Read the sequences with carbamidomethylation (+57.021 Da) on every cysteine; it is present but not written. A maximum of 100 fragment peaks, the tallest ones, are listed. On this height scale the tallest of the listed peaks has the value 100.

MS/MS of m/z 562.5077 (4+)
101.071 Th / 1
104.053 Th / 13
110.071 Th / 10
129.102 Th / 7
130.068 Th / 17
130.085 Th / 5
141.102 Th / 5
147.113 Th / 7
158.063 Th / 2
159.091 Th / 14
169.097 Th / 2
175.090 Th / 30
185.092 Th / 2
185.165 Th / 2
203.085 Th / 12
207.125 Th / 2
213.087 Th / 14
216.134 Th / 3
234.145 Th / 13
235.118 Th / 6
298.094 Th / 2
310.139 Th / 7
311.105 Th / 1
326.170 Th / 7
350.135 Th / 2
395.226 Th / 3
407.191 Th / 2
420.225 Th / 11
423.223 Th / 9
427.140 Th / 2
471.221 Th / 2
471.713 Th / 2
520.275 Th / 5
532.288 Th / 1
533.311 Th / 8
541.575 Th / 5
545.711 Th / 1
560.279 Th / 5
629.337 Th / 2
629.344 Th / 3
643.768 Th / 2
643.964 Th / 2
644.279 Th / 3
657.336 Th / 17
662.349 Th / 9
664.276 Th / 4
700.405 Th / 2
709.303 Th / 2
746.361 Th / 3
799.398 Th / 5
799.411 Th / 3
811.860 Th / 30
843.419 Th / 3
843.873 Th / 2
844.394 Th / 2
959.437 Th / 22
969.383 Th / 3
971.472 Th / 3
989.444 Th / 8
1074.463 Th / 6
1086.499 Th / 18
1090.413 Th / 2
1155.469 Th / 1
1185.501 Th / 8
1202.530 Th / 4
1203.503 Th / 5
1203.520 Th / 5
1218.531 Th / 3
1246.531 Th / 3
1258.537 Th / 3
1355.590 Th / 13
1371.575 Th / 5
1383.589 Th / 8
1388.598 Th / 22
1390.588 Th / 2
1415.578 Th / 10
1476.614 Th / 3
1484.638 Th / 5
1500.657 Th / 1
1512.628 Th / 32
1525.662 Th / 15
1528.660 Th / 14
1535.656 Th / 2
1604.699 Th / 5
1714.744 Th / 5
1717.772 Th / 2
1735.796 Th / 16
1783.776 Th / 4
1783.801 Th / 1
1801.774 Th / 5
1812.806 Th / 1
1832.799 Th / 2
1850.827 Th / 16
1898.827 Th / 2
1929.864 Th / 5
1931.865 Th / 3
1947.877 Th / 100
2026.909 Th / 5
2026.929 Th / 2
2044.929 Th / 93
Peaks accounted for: y1 +K (147.113), y2 +S (234.145), y3 +W (420.225), y4 +L (533.311), y5 +E (662.349), y6 +H (799.411), y7 +C (959.437), y8 +D (1074.463), y9 +Q (1202.530), y10 +W (1388.598), y11 +H (1525.662), y12^2+ +P (811.860), y12^3+ (541.575), y13 +L (1735.796), y14 +D (1850.827), y15 +P (1947.877), y16 +P (2044.929), b2 +MA (203.085), y1-H2O (129.102), y1-NH3 (130.085), y2-H2O (216.134), y7-H2O^2+ (471.221), y7-NH3^2+ (471.713), y9-NH3 (1185.501), y10-NH3 (1371.575), y12-H2O (1604.699), y14-H2O (1832.799), y15-H2O (1929.864), y16-H2O (2026.929), a2 (175.090), internal-AP-CO (141.102), internal-AP (169.097), internal-PD-CO (185.092), internal-PH-CO (207.125), internal-PD (213.087), internal-PH (235.118), internal-CH (298.094), internal-PPD (310.139), internal-PDL (326.170), internal-PPDL (423.223), internal-CHE (427.140), internal-PPDLP (520.275), internal-PDLPH (560.279), internal-PPDLPH (657.336), internal-PDLPHW (746.361), imm(Q) (101.071), imm(M) (104.053), imm(H) (110.071), imm(W) (159.091)
Peptide call: MAPPDLPHWQDCHELWSK
Certainty: firm
Not ruled out: none in contention
Calculated monoisotopic mass: 2246.0037 Da | Error: -0.9 ppm | Explained intensity: 71% | Bond coverage: 16 of 17 | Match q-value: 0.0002 | Order not fixed by the main ion series: M1-A2

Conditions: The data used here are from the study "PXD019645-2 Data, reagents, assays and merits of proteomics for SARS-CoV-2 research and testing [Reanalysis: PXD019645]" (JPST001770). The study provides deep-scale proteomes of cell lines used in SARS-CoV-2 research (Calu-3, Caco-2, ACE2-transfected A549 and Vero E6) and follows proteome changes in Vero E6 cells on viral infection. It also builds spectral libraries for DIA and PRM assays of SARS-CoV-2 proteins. Digestion: trypsin. Mass spectrometer: Orbitrap Fusion Lumos.